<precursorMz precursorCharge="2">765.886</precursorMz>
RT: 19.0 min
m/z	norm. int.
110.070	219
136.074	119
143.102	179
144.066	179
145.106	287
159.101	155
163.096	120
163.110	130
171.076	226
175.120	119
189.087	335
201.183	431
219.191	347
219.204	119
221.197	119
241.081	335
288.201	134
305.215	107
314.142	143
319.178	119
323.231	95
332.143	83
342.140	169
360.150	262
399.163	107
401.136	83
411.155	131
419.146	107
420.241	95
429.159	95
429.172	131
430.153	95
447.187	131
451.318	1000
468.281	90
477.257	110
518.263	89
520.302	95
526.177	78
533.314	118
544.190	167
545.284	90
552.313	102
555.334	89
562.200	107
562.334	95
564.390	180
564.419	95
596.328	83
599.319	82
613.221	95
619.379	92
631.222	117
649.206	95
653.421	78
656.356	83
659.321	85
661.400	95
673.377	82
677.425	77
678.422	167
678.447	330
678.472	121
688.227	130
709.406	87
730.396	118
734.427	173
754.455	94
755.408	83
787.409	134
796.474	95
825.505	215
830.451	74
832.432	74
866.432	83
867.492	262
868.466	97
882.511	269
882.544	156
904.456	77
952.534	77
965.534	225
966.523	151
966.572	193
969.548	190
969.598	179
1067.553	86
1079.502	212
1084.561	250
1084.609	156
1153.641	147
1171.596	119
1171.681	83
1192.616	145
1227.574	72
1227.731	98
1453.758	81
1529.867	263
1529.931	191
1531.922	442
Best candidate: (ac)-TDTSDSGFNLK(itraq8)
Est. probability: 0.99
Monoisotopic mass: 1529.7516 Da; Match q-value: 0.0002; Observed mass: 1529.757 Da
Peaks accounted for:
451.318,y_1+
241.081,b_2-H2O+
678.447,y_3+
825.505,y_4+
969.548,y_6+
144.066,b_1+
544.190,b_5-H2O+
882.544,y_5+
1084.609,y_7+
631.222,b_6-H2O+
305.215,tag ion
562.200,b_5+
429.159,b_4-H2O+
1067.553,y_7-NH3+
332.143,a_3+
952.534,y_6-NH3+

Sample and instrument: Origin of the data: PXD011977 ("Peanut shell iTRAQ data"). The origin of the sample is Arachis hypogaea. Sample conditions: run type: fraction series; material: shell; extract: high-pH reversed-phase peptide fraction; itraq channels: mixed treatment conditions. Proteins were subjected to digestion with trypsin. The mass spectrometer was TripleTOF 5600.